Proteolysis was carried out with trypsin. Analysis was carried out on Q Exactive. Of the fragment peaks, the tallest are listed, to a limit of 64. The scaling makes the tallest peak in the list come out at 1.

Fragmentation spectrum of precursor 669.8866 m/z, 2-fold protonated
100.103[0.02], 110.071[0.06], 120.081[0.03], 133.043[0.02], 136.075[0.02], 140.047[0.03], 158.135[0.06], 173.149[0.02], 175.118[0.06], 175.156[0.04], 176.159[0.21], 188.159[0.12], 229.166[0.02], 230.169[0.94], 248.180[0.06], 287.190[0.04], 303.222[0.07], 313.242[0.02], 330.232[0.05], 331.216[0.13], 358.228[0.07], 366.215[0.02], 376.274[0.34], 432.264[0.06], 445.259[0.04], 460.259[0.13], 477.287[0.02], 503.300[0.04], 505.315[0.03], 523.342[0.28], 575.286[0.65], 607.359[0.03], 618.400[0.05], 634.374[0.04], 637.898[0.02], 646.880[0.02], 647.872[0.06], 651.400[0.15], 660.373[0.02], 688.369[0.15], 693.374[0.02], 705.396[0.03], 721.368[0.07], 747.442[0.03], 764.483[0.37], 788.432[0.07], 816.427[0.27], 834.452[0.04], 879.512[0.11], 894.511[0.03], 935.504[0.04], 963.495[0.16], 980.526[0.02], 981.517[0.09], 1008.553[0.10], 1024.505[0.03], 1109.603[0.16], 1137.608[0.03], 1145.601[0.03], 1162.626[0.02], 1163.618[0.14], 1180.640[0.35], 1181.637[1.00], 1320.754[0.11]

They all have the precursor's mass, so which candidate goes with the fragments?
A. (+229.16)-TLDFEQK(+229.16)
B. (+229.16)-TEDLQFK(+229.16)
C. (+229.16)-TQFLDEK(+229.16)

The answer is B, (+229.16)-TEDLQFK(+229.16). Matched fragment ions of the b and y series: 4 for A, 12 for B and 6 for C.

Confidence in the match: firm, 99%
Annotated peaks:
y1: 376.274
y2: 523.342
y3: 651.400
y4: 764.483
y5: 879.512
y6: 1008.553
b1: 331.216
b2: 460.259
b3: 575.286
b4: 688.369
b5: 816.427
b6: 963.495
y3-NH3: 634.374
a1: 303.222
a2: 432.264
a4: 660.373
a5: 788.432
a6: 935.504
imm. F: 120.081
whole tag: 230.169